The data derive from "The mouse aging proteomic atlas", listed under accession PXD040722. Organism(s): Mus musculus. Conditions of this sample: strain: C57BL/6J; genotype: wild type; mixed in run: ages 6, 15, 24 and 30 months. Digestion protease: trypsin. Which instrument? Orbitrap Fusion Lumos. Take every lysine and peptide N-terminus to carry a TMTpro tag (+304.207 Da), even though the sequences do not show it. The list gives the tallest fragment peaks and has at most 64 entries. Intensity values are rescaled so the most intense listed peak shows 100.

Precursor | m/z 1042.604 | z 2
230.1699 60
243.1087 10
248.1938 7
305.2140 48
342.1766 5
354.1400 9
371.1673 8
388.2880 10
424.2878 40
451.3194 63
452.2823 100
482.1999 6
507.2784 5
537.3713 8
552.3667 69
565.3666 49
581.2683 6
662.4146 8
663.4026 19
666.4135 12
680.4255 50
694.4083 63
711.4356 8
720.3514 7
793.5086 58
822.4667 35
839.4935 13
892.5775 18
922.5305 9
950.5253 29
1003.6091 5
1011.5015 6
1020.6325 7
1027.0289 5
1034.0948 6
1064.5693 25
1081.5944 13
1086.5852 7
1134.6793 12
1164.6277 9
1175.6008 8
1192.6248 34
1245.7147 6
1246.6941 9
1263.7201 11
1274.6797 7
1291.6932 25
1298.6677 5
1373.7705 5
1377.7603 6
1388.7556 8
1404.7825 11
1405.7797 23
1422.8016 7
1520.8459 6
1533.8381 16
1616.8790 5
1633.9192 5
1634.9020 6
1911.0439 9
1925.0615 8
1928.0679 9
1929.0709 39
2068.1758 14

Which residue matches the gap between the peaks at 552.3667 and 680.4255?
The spacing of 128.0588 matches glutamine (Q), whose residue mass is 128.0586.

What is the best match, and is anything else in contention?
1) FLEQQNQVLQTK | confident

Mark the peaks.
b1 452.28
y2 552.37
y1 451.32
b3 694.41
y4 793.51
y3 680.43
b2 565.37
tag ion 305.21
a1 424.29
b4 822.47
b7 1192.62
b5 950.53
b6 1064.57
b8 1291.69
y3-NH3 663.40
y5 892.58
y7 1134.68
a3 666.41
b9 1404.78
int QN 243.11
a7 1164.63
a5 922.53
a2 537.37
y3-H2O 662.41
int QQN 371.17
b7-NH3 1175.60
y6 1020.63
b8-NH3 1274.68
y8-NH3 1245.71
precursor-NH3++ 1034.09
y6-NH3 1003.61
int NQV 342.18
y9-NH3 1373.77

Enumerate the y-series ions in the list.
y1, y2, y3, y4, y5, y6 and y7.

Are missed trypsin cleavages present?
Missed cleavages: none.

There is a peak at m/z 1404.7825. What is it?
The peak at m/z 1404.7825 belongs to b9, i.e. the first 9 residues (FLEQQNQVL), charge 1+.